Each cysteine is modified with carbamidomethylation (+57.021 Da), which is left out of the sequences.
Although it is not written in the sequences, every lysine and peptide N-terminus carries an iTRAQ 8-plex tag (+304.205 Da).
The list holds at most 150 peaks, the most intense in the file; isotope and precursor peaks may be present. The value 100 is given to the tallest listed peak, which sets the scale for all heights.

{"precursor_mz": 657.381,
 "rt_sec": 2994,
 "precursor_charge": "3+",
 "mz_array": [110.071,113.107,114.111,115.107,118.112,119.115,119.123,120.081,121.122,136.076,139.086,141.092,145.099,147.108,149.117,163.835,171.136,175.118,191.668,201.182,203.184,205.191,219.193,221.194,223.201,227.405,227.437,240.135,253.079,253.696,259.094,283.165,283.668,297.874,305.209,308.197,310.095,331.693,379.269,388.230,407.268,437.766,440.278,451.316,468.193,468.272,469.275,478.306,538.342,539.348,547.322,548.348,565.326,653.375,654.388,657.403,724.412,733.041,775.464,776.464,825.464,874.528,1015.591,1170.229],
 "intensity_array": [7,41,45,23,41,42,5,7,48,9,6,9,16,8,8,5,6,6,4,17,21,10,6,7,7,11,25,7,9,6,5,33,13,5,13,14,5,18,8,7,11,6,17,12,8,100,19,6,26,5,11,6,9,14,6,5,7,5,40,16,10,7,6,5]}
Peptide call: YPPIVASLTADSK
Estimated confidence: near certain, 99%
Mods: only the fixed ones
Chemical formula: C76[13C]14H148N20[15N]2O26
Matched intensity: 61%
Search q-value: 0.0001
Neutral mass: 1969.121 Da
Stretches of unproven order: P3-I4, A6-L8
Explained peaks: 113.11 reporter, 114.11 reporter, 115.11 reporter, 118.11 reporter, 119.12 reporter, 121.12 reporter, 136.08 immonium Y, 305.21 cleaved tag, 308.20 internal-PPI, 440.28 a1, 451.32 y1, 468.27 b1, 469.28 y11 3+, 538.34 y2, 539.35 y2 isotope, 547.32 b2-H2O, 565.33 b2, 653.38 y3, 724.41 y4, 775.46 b4, 776.46 b4 isotope, 825.46 y5, 874.53 b5

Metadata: Sample species: Capra hircus. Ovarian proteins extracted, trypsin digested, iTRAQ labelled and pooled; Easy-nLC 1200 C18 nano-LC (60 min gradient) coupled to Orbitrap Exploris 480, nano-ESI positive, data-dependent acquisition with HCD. Recorded for this sample: strain: Anhui white goat; material: ovary; itraq mix: prepubertal and pubertal ovaries. Peptides were produced with trypsin as the protease.